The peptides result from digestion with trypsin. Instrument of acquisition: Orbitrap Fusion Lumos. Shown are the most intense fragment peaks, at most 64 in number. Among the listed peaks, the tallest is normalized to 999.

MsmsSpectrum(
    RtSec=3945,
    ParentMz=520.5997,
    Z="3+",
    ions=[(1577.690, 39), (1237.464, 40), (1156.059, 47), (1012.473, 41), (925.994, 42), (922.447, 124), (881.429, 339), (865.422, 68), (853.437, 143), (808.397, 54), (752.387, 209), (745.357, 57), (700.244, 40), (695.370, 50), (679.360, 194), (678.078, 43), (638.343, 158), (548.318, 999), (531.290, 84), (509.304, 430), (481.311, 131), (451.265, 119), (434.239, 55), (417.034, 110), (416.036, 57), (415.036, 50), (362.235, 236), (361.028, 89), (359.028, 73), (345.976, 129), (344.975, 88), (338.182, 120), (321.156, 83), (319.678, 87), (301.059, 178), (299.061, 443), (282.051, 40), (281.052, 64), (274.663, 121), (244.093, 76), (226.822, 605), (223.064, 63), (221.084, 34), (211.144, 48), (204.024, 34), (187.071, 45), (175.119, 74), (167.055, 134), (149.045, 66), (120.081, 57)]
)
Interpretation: [TMTpro]-GFEGGQ[Deamidated]MPLYR - very high
Molecular formula: C64[13C]7H107N15[15N]2O20S; Matched intensity: 60%; Neutral mass: 1558.777 Da; Stretches of unproven order: none
Fragment matches: imm. F at 120.081, y1 at 175.119, int(EG) at 187.071, int(PL) at 211.144, int(EGG) at 244.093, y4²⁺ at 274.663, y2-NH3 at 321.156, y2 at 338.182, b1 at 362.235, y3-NH3 at 434.239, y3 at 451.265, a2 at 481.311, b2 at 509.304, y4-NH3 at 531.290, y4 at 548.318, b3 at 638.343, y5 at 679.360, b4 at 695.370, b5 at 752.387, y6 at 808.397, a6 at 853.437, y7 at 865.422, b6 at 881.429, y8 at 922.447, b7 at 1012.473